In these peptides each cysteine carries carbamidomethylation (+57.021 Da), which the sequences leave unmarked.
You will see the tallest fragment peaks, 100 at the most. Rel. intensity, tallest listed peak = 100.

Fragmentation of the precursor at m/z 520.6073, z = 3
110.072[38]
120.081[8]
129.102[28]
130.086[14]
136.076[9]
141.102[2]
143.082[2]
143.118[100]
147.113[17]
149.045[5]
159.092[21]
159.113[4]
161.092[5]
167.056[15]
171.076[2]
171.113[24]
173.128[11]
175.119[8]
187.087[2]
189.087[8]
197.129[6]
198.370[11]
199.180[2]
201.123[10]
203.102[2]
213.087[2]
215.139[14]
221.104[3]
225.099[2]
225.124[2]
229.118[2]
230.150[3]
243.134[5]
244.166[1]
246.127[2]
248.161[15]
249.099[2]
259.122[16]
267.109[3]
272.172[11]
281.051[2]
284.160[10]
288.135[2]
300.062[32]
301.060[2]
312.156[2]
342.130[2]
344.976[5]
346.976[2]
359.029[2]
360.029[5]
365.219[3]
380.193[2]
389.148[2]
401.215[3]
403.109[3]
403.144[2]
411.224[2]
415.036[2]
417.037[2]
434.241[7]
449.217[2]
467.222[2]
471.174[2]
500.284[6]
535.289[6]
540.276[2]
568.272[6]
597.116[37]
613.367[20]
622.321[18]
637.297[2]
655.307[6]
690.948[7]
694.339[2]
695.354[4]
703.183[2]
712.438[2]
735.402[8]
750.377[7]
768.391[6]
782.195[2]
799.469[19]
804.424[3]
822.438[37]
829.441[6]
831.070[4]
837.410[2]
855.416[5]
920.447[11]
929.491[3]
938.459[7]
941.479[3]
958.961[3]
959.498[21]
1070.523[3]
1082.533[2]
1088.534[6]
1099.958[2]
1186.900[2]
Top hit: AVTSLEHSISTWTK
Probability: 0.99
Modified residues: none
Calculated mass: 1558.7991 Da
Error: +0.6 ppm
Explained intensity: 52%
Bond coverage: 10 of 13
From protein: Signal recognition particle subunit SRP68 (G4VPU6)
Residues whose order the peaks leave open: A1-V2, T3-L5
Peak identities:
143.12: a2
110.07: immonium H
822.44: y7
129.10: y1-H2O
171.11: b2
959.50: y8
159.09: immonium W
622.32: y5
147.11: y1
248.16: y2
130.09: y1-NH3
173.13: internal VT-CO
201.12: internal VT
189.09: internal TS
735.40: y6
434.24: y3
535.29: y4
1088.53: y9
161.09: internal TS-CO
695.35: y12++
804.42: y7-H2O
267.11: internal EH
230.15: y2-H2O
1070.52: y9-H2O
941.48: y8-H2O
171.08: internal TS-H2O
249.10: internal EH-H2O
225.10: internal HS
288.14: internal TW
380.19: internal LEH
244.17: a3
Probably co-isolated: ELSVLVEPR [z=2] - y1 175.12, b2 243.13, y2 272.17, y3 401.22, y4 500.28, y5 613.37, y6 712.44, y7 799.47

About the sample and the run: Organism of origin: Schistosoma mansoni. Sample conditions: material: esophageal fragment; time: adult, 45 days after mouse infection. Enzyme: trypsin.